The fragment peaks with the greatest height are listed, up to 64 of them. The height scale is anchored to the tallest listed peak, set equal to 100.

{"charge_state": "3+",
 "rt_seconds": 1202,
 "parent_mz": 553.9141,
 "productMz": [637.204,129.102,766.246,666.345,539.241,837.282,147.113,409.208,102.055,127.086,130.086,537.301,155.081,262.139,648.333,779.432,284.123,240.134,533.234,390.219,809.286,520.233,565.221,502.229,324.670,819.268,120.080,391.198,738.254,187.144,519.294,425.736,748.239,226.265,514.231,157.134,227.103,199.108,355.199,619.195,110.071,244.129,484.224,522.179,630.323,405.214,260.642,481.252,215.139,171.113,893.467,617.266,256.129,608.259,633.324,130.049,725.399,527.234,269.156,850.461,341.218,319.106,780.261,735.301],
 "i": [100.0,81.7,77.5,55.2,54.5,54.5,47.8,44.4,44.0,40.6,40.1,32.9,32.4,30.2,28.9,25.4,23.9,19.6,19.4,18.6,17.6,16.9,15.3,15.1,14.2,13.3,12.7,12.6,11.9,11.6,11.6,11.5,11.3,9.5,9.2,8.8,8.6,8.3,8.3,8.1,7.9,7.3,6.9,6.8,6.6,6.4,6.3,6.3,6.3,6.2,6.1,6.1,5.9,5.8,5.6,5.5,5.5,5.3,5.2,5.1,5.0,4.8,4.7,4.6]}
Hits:
* TPEVDDEALEKFDK with an aluminium ion in place of three protons (+23.958 Da); the site is not settled, strong
From protein: Beta-lactoglobulin (LGB, P02754) | Protein positions: 141-154 | Taxon: Bos taurus
Identified fragments:
102.055 → immonium E
120.080 → immonium F
129.102 → y1-H2O+
130.086 → y1-NH3+
147.113 → y1+
171.113 → a2+
199.108 → b2+
244.129 → y2-H2O+
260.642 → y4-NH3++
262.139 → y2+
269.156 → y4++
324.670 → y5-H2O++
390.219 → y6++
391.198 → y3-H2O+
405.214 → int. EKF
409.208 → y3+
425.736 → y7++
502.229 → y8++
519.294 → y4-H2O+
520.233 → y13+++
537.301 → y4+
608.259 → y10-H2O++
617.266 → y10++
648.333 → y5-H2O+
666.345 → y5+
779.432 → y6+
850.461 → y7+

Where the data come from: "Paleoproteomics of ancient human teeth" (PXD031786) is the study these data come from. Source organism: Homo sapiens. Experimental condition: material: ancient tooth. Cleaved with trypsin. The peptides were measured on Orbitrap Exploris 480.